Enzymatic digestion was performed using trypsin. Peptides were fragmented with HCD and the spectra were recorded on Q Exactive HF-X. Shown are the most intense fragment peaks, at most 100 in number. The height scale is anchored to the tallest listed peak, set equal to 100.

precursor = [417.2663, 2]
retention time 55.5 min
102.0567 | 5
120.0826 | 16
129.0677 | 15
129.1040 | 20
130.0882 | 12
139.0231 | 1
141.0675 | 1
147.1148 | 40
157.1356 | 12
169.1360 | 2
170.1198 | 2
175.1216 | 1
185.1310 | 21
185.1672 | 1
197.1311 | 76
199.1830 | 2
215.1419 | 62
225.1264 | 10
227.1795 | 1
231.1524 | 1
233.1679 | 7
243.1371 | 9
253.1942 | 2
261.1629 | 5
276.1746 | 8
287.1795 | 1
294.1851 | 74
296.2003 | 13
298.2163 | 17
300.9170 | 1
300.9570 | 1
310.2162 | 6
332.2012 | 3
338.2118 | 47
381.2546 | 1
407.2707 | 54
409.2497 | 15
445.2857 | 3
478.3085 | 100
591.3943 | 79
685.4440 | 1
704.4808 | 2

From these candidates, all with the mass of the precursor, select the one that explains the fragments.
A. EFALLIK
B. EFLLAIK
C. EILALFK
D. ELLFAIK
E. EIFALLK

Option C: EILALFK. Looking at matched b and y ions, we get 2 for A, 2 for B, 8 for C, 6 for D and 5 for E.

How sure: 98%
Annotation:
102.0567,a1+
120.0826,F immonium
129.1040,y1-H2O+
130.0882,y1-NH3+
147.1148,y1+
157.1356,int. LA-CO
185.1310,int. LA
199.1830,int. IL-CO
215.1419,a2+
225.1264,b2-H2O+
227.1795,int. IL
233.1679,int. LF-CO
243.1371,b2+
261.1629,int. LF
276.1746,y2-H2O+
294.1851,y2+
296.2003,y5++
298.2163,int. ILA
332.2012,int. ALF
338.2118,b3-H2O+
407.2707,y3+
409.2497,b4-H2O+
445.2857,int. LALF
478.3085,y4+
591.3943,y5+
704.4808,y6+